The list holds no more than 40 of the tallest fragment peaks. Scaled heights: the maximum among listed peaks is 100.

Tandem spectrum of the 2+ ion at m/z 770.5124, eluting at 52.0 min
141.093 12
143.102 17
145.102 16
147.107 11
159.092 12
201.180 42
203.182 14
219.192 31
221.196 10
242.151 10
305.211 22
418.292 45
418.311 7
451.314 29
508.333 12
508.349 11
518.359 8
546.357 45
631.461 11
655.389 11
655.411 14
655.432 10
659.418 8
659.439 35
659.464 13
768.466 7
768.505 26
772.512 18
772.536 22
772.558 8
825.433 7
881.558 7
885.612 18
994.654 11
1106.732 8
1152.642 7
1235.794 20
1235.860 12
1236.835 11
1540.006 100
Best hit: (+304.21)-LQLILFGK(+304.21), low or (+304.21)-LQLLLFGK(+304.21), low
Assignments (best match): 305.211 -> tag ion | 418.292 -> b1 | 451.314 -> y1 | 508.333 -> y2 | 518.359 -> a2 | 546.357 -> b2 | 655.411 -> y3 | 659.439 -> b3 | 768.505 -> y4 | 772.512 -> b4 | 885.612 -> b5 | 994.654 -> y6 | 1540.006 -> prec

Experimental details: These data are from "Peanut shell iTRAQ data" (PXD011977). Organism(s): Arachis hypogaea. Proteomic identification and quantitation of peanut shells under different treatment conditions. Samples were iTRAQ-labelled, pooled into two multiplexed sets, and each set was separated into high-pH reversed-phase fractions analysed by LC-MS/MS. The sample: run type: fraction series; material: shell; extract: high-pH reversed-phase peptide fraction; itraq channels: mixed treatment conditions. Protein cleavage by trypsin. Measurements were performed with TripleTOF 5600 as the instrument.